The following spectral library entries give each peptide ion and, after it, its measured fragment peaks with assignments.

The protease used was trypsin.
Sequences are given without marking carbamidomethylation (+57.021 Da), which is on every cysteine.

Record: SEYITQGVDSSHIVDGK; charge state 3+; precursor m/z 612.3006
<peaks>
1224.588|33% <y12-NH3>
1113.595|49%
1113.562|49% <y11>
957.491|33%
957.456|33% <y9>
925.442|33%
842.450|65% <y8>
809.957|16%
809.909|49% <y15^2>
800.903|16% <y15-H2O^2>
795.402|16%
787.377|16%
775.398|16%
755.416|33% <y7>
730.373|16%
728.388|16% <y14^2>
728.361|33%
696.346|33%
671.839|65% <y13^2>
668.351|16%
645.317|33%
621.300|33% <y12^2>
597.232|16%
595.285|16%
594.291|33% <b5>
583.260|16%
557.286|33% <y11^2>
555.266|16%
549.308|16%
540.241|16%
539.284|16%
531.309|16% <y5>
528.798|16%
523.271|33%
481.202|16%
479.273|16%
427.154|33%
418.260|16%
418.211|16%
380.142|65% <b3>
362.138|16% <b3-H2O>
335.121|16%
319.169|33% <y3>
312.125|16%
305.182|16%
287.142|16%
287.128|16%
276.149|16%
268.133|16%
249.161|100%
240.106|16%
230.114|33%
217.076|65%
204.131|33% <y2>
189.083|49% <a2>
171.090|16%
171.075|16%
154.046|16%
153.060|16%
136.077|49% <immonium Y>
101.069|16%
86.094|16% <immonium L/I>
84.078|16%
84.043|16%
</peaks>
Probability: 0.99

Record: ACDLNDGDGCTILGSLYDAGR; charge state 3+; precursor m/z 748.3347
<peaks>
1161.385|16% <b11-H2O>
1070.403|16%
1064.599|16%
1064.562|16% <y10>
951.549|16%
951.540|25%
951.497|51% <y9>
838.425|100%
820.395|16% <y8-H2O>
781.418|16%
781.382|16% <y7>
694.389|16%
694.363|33% <y6>
689.260|16% <b6>
581.285|25%
581.262|25% <y5>
574.245|16%
481.233|8%
460.186|25% <b4>
459.665|8%
450.647|8%
432.182|8%
426.202|8%
424.121|8%
418.206|16% <y4>
416.122|8%
392.215|8%
384.109|8%
347.103|33% <b3>
345.098|8%
344.168|8%
320.153|8%
320.105|8%
303.172|41% <y3>
303.083|8%
300.189|8%
291.104|8%
287.105|8%
284.138|8%
279.097|8% <int YD>
270.147|8%
258.147|8% <int LGS>
256.088|8%
249.154|8%
240.146|8%
238.152|8%
237.112|8%
232.077|16% <b2>
211.123|8%
187.141|8%
187.085|8%
175.133|8%
175.120|16% <y1>
173.124|8%
159.089|8%
158.090|8% <y1-NH3>
153.059|8%
143.112|8%
136.071|8%
110.072|8%
102.052|8%
101.068|8%
86.094|33% <immonium L/I>
84.080|8%
</peaks>
Probability: 0.99

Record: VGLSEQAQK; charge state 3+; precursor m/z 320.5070
<peaks>
958.517|100%
942.483|8%
924.476|10%
906.471|17%
900.394|7%
807.394|5%
690.359|3%
690.337|5% <y6>
637.300|6%
622.316|8%
614.323|4%
614.309|12% <b6>
614.302|3%
568.273|10%
568.264|6%
551.243|7%
503.279|20%
486.257|8% <b5>
486.249|5%
476.300|5%
476.276|6%
474.287|4%
474.263|36% <y4>
468.246|9% <b5-H2O>
468.231|4%
459.264|11%
458.287|4%
458.264|5%
458.255|3% <a5>
457.241|31% <y4-NH3>
456.255|5% <y4-H2O>
374.231|4%
357.209|14% <b4>
355.164|4%
348.240|5%
348.223|8%
347.227|8%
346.206|66% <y3>
339.200|19% <b4-H2O>
329.216|4% <a4>
329.178|3% <y3-NH3>
311.168|8%
311.132|7%
294.103|3%
293.129|7%
292.126|6%
275.168|10% <y2>
270.176|9% <b3>
258.142|17% <y2-NH3>
257.156|5%
240.130|6%
235.148|3%
200.098|5%
199.067|3%
181.093|3%
157.096|3% <b2>
147.109|9% <y1>
143.115|3%
137.079|3%
136.073|12%
129.101|5% <a2>
102.056|5% <immonium E>
86.095|5% <immonium L/I>
84.045|13% <immonium E-H2O>
</peaks>
Probability: 0.99